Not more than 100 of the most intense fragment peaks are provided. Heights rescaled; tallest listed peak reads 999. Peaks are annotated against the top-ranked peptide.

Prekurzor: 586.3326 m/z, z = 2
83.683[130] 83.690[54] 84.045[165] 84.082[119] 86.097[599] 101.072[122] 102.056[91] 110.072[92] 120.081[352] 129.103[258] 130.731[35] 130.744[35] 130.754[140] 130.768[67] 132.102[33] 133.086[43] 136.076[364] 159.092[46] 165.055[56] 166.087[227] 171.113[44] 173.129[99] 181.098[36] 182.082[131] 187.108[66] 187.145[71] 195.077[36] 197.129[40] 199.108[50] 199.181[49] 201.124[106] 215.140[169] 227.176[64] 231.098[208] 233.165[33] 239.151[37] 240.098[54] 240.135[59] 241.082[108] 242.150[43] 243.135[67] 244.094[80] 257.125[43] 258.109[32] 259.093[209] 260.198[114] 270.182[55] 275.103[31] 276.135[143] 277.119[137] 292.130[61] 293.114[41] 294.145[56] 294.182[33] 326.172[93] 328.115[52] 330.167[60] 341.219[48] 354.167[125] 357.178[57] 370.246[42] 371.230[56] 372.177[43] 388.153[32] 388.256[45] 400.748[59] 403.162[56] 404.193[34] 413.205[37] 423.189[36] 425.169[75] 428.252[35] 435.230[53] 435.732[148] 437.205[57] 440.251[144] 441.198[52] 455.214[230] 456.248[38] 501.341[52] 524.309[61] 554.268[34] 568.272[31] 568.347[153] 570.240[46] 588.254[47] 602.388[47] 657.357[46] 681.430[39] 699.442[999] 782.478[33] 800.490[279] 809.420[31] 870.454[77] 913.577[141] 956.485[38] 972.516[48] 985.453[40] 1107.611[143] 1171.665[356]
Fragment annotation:
mz,ion
132.10,y1 +L
260.20,y2 +K
388.26,y3 +Q
501.34,y4 +I
602.39,y5 +T
699.44,y6 +P
800.49,y7 +T
400.75,y7++
913.58,y8 +I
259.09,b2 +EE
372.18,b3 +I
370.25,y3-H2O
371.23,y3-NH3
681.43,y6-H2O
341.22,y6-H2O++
782.48,y7-H2O
241.08,b2-H2O
354.17,b3-H2O
455.21,b4-H2O
102.06,a1
231.10,a2
1171.67,prec
440.25,internal PTIQ
568.35,internal PTIQK
84.05,imm(E-H2O)
84.08,imm(K-NH3)
86.10,imm(L/I)
101.07,imm(Q)
Top candidate: EEITPTIQKL, probability 99%
Mods: none | Chemical formula: C52H90N12O18 | Calculated mass: 1170.6496 Da | Precursor error: +0.9 ppm | Backbone bonds with an ion: 8 of 9 | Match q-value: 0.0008 | Protein match: Structural maintenance of chromosomes protein 2 (SMC2, O95347) | Location: 201-210 | Protein's organism: Homo sapiens | Measured neutral mass: 1170.651 Da

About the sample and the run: Species of origin: Homo sapiens. Conditions of this sample: material: xenograft tumor from NSG mouse; clinical group: acute myeloid leukemia; extract: MHC class I peptides. A protease was not used on the sample before the peptides were measured. The spectra were recorded on Q Exactive HF.